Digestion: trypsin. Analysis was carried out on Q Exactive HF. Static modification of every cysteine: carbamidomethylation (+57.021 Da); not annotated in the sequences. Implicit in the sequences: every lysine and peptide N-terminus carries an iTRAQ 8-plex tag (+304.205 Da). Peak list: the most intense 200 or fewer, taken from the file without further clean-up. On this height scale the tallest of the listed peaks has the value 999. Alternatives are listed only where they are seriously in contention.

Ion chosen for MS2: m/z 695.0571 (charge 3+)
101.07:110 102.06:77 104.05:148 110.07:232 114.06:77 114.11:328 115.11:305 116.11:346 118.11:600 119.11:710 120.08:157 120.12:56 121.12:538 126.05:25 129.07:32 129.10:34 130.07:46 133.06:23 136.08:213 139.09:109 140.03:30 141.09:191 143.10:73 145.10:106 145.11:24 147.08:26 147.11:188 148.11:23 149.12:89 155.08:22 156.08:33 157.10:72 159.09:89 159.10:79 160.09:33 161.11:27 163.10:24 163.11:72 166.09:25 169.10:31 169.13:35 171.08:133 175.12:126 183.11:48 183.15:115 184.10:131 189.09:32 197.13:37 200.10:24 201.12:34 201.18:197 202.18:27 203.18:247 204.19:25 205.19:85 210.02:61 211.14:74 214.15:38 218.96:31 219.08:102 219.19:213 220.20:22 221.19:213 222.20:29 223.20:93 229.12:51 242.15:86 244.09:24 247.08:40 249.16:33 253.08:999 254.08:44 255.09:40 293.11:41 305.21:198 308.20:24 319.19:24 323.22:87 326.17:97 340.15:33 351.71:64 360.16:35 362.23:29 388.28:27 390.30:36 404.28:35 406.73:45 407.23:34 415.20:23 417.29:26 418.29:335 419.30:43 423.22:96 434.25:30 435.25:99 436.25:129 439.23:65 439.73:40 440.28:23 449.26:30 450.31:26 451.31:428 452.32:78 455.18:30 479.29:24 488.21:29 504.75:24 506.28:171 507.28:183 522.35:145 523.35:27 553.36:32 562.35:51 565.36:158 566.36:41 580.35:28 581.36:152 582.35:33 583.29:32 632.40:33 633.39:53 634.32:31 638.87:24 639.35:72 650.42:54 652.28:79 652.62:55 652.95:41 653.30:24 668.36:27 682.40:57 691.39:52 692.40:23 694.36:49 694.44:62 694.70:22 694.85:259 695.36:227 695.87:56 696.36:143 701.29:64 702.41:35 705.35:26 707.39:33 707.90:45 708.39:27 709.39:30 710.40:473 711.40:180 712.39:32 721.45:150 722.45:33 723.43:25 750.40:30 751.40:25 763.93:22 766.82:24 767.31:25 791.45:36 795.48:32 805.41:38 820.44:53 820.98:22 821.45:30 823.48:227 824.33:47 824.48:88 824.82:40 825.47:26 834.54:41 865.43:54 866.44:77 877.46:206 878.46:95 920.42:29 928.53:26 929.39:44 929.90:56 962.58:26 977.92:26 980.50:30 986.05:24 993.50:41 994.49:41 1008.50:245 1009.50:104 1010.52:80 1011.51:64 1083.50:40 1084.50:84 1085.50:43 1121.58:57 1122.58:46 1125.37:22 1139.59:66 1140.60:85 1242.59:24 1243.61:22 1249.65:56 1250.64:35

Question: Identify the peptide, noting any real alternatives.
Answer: GSIEEGMLQIAQAK
Reliability: confident

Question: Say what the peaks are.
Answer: 101.07 -> immonium Q, 102.06 -> immonium E, 104.05 -> immonium M, 114.11 -> reporter, 115.11 -> reporter, 116.11 -> reporter, 118.11 -> reporter, 119.11 -> reporter, 120.12 -> reporter, 121.12 -> reporter, 362.23 -> b1, 449.26 -> b2, 451.31 -> y1, 522.35 -> y2, 523.35 -> y2 isotope, 562.35 -> b3, 633.39 -> y3-NH3, 650.42 -> y3, 691.39 -> b4, 692.40 -> b4 isotope, 721.45 -> y4, 722.45 -> y4 isotope, 820.44 -> b5, 834.54 -> y5, 877.46 -> b6, 878.46 -> b6 isotope, 962.58 -> y6, 980.50 -> a7, 1008.50 -> b7, 1009.50 -> b7 isotope, 1121.58 -> b8, 1122.58 -> b8 isotope, 1249.65 -> b9